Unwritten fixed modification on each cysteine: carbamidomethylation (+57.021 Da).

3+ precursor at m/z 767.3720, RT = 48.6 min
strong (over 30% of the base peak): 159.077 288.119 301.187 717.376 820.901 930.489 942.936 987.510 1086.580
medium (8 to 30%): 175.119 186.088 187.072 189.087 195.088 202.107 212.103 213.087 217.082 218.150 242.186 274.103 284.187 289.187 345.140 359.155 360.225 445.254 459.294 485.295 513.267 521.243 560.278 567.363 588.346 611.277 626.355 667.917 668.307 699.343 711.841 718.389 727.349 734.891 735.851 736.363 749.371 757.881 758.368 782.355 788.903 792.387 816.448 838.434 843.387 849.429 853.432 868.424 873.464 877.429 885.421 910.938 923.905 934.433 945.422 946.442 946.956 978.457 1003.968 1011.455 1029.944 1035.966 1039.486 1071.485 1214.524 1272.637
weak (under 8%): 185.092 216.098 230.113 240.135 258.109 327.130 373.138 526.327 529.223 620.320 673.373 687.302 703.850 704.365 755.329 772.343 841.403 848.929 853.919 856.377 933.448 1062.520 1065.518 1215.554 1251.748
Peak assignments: 218.150 y2 | 289.187 y3 | 360.225 y4 | 459.294 y5 | 717.376 y7 | 816.448 y8 | 873.464 y9 | 930.489 y10 | 987.510 y11 | 1086.580 y12 | 1272.637 y14 | 848.929 y19^2 | 877.429 y20^2 | 217.082 b2 | 288.119 b3 | 359.155 b4 | 772.343 b9 | 843.387 b10 | 1214.524 b14 | 868.424 y20-H2O^2 | 529.223 b6-H2O | 189.087 a2 | 212.103 AAS-H2O internal | 230.113 AAS internal | 240.135 PAA internal | 849.429 y19^2 M+1
Peptide call: SEAASTGPAAGQGEVGGGVEEVAAAK
Match confidence: secure, 99%
Mods: none | Chemical formula: C94H154N28O39 | Calculated mass: 2299.0928 Da | Error: +0.6 ppm | Backbone bonds with an ion: 18 of 25 | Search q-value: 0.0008 | Termini: one end was not made by the enzyme

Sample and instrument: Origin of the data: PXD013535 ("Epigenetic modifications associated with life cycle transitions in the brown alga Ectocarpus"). The sample comes from Ectocarpus siliculosus. Sample details: strain: Ec32; material: histones from isolated nuclei; extract: acid-extracted histones, SDS-PAGE gel band, protease digest. Enzyme: trypsin. Run on Q Exactive HF-X, fragmented with HCD.